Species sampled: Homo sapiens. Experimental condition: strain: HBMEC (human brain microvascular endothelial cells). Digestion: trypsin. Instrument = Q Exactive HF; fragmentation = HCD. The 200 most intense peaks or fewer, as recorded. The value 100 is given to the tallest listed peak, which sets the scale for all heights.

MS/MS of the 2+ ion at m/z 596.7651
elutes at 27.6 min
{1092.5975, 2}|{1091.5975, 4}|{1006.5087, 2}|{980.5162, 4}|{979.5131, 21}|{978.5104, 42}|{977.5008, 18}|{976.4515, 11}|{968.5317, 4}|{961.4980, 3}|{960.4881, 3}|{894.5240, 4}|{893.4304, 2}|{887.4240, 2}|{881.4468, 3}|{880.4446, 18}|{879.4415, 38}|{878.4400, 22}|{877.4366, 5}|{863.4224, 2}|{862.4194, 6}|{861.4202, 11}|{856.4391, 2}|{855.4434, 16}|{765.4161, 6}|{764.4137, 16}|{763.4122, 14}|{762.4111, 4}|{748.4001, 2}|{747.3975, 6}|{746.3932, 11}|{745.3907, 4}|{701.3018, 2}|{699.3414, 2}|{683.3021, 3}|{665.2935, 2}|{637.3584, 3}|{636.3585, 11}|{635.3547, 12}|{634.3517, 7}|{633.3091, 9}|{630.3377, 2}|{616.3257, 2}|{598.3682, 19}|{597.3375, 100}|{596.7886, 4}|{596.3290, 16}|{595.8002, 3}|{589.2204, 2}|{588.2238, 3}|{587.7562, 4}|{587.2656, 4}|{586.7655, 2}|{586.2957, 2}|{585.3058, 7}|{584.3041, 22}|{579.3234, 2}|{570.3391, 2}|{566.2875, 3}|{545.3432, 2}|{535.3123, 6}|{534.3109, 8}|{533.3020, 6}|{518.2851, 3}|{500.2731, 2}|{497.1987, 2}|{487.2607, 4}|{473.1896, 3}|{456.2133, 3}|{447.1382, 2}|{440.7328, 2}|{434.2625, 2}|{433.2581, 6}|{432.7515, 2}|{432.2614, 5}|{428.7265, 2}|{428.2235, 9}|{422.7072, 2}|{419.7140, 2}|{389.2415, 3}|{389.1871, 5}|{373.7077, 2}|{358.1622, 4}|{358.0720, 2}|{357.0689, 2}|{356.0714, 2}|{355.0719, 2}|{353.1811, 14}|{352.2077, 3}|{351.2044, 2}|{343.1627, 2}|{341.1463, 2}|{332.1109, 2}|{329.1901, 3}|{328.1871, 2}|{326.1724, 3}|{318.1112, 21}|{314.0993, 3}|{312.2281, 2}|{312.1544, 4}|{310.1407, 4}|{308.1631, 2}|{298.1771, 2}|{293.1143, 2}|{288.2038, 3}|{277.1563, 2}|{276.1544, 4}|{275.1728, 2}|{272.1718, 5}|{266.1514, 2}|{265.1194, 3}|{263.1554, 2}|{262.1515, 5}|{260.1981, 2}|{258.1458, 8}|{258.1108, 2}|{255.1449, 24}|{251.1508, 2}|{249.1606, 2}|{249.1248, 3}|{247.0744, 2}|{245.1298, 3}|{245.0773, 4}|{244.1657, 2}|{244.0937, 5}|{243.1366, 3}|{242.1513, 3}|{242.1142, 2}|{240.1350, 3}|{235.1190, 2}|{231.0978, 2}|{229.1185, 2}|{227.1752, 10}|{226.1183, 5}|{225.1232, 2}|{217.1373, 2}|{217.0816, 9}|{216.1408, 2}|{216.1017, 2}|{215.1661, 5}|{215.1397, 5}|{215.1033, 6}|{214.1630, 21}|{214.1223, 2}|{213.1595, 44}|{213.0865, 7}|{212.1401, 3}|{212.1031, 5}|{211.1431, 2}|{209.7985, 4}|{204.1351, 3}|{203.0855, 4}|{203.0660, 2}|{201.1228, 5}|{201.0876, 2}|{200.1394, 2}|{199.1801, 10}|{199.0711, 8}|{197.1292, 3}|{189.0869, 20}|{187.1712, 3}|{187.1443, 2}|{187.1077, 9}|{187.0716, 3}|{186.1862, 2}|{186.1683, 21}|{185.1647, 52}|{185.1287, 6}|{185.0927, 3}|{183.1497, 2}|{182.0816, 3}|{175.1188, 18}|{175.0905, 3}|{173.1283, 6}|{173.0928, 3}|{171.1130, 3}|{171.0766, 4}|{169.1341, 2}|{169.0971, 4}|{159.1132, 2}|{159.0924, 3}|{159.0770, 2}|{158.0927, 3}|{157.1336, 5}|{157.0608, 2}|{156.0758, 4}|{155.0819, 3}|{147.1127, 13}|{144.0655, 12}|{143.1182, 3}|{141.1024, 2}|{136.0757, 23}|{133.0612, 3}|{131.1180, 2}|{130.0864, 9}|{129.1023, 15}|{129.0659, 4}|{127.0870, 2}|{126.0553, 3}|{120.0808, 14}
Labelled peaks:
y1 +K: 147.1127
y2 +E: 276.1544
y3 +I: 389.2415
y4 +E: 518.2851
y5 +D: 633.3091
y6 +L: 746.3932
y7 +D: 861.4202
y8 +D: 976.4515
b2 +DT: 217.0816
b3 +D: 332.1109
b4 +D: 447.1382
y1-H2O: 129.1023
y1-NH3: 130.0864
y2-H2O: 258.1458
y4-H2O: 500.2731
b2-H2O: 199.0711
b3-H2O: 314.0993
a2: 189.0869
parent-H2O(2+): 587.7562
y6 13C: 747.3975
y6 13C2: 748.4001
y7 13C: 862.4194
y7 13C2: 863.4224
Proposed peptide: DTDDLDEIEK 90%
Mods: none | Mass error: +1.1 ppm | Explained intensity: 13% | Cleavages seen: 8 of 9 | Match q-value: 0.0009 | Neutral mass: 1191.516 Da | Cleavage: one end was not made by the enzyme